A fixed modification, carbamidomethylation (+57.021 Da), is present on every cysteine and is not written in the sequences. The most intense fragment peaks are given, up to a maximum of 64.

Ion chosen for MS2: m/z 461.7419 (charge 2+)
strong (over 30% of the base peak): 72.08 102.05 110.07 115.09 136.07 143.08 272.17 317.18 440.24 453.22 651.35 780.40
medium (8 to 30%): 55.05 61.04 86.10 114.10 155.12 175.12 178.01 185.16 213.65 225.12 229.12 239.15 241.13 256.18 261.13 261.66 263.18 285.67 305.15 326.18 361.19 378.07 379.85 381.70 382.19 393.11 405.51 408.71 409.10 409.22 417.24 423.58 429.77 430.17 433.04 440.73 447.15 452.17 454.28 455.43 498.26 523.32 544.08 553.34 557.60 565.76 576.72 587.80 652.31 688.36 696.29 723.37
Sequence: (+43.01)-VEEIHPR (prob. 90%)
Modified residues: carbamylation on the N-terminus
Chemical formula: C39H63N13O13
Theoretical neutral mass: 921.4668 Da
Mass error: +2.6 ppm
Matched intensity: 42%
Bonds covered: 6 of 6
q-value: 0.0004
Species: Haloferax mediterranei
Ion assignments: imm V (72.08), imm L/I (86.10), imm E (102.05), imm H (110.07), a1 (115.09), b1 (143.08), y1 (175.12), y4++ (261.66), y2 (272.17), y5-H2O++ (317.18), y5++ (326.18), y6-H2O++ (381.70), y6-NH3++ (382.19), y3 (409.22), p-NH3++ (453.22), y5 (651.35), y6 (780.40)

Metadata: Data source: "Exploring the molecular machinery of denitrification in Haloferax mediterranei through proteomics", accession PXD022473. Origin (species): Haloferax mediterranei ATCC 33500. Recorded for this sample: strain: R-4 (ATCC 33500); material: membrane fraction (detergent micelles); genotype: wild type; treatment: anaerobic with 50 mM nitrate (denitrifying); time: 6 days anaerobic incubation; medium: 20% salt water with 0.5% yeast extract; extract: Triton X-100 solubilised membrane proteins; method: reversed-phase peptide LC, positive ESI QTOF, Auto MS/MS. Protein digestion was performed with trypsin. The peptide ions were fragmented by CID.